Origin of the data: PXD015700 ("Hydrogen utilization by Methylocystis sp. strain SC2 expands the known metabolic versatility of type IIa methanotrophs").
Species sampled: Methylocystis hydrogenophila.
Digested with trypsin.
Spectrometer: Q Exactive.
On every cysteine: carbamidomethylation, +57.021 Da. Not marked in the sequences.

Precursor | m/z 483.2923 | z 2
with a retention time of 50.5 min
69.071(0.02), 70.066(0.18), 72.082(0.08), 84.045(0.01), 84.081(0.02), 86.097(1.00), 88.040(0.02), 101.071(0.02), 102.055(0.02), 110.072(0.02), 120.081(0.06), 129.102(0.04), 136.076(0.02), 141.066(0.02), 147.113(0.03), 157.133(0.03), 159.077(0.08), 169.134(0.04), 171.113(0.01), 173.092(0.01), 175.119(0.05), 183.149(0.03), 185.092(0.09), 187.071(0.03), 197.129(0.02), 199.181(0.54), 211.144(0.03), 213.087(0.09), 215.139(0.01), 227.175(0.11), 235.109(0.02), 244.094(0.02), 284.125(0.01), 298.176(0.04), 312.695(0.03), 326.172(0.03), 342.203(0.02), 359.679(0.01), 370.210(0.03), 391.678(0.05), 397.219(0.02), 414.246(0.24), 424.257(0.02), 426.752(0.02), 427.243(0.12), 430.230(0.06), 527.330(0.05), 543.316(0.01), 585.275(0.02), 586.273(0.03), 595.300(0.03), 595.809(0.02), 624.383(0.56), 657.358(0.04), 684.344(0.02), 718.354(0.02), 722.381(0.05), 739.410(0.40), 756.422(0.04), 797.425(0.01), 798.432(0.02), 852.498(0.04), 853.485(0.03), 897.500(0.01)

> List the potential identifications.
IIDPLPAAR (0.99)

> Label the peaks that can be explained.
175.119  y1+
414.246  y4+
527.330  y5+
624.383  y6+
312.695  y6++
739.410  y7+
370.210  y7++
852.498  y8+
426.752  y8++
227.175  b2+
342.203  b3+
397.219  y4-NH3+
722.381  y7-NH3+
199.181  a2+
185.092  internal DP-CO
213.087  internal DP
326.172  internal IDP
70.066  imm(P)
86.097  imm(L/I)
88.040  imm(D)
Looks chimeric with: LPVNIPADK, 2+, precursor 483.78. Ions: y1+ 147.113, b2+ 211.144, b4+ 424.257, y4+ 430.230, y5+ 543.316, y6+ 657.358, y7+ 756.422